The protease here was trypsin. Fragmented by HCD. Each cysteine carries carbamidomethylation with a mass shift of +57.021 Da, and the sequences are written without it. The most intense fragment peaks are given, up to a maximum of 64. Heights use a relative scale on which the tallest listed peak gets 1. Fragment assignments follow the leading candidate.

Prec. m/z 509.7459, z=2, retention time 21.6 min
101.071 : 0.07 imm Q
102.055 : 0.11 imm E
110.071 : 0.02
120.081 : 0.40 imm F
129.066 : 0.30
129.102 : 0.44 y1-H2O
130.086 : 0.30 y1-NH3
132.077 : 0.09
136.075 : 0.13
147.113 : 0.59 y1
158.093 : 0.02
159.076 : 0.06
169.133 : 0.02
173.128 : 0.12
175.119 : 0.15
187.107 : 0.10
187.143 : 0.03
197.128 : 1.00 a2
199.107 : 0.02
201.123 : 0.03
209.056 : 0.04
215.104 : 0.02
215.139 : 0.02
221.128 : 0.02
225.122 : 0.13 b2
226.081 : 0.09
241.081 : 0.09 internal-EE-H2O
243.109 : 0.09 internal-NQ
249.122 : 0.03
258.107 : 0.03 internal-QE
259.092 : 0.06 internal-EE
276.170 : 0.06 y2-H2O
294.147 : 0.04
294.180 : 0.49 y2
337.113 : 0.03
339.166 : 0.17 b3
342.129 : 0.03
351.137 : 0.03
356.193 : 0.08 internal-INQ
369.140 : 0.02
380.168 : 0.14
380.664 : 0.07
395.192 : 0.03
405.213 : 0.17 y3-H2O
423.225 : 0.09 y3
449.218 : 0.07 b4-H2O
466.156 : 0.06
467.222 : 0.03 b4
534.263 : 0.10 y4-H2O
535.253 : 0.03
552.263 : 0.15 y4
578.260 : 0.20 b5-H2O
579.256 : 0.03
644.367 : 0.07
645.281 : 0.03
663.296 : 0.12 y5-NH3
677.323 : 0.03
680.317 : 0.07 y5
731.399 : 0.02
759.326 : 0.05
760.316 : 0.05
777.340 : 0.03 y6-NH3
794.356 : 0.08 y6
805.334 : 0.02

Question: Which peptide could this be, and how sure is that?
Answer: (pyro)-QINQEEFK, high, 99%

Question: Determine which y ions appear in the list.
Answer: y1, y2, y3, y4, y5 and y6.

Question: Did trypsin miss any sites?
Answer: It has none.

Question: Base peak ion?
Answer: The peak at m/z 197.128 is assigned to a2, which represents the first 2 residues (QI), charge 1+, minus CO.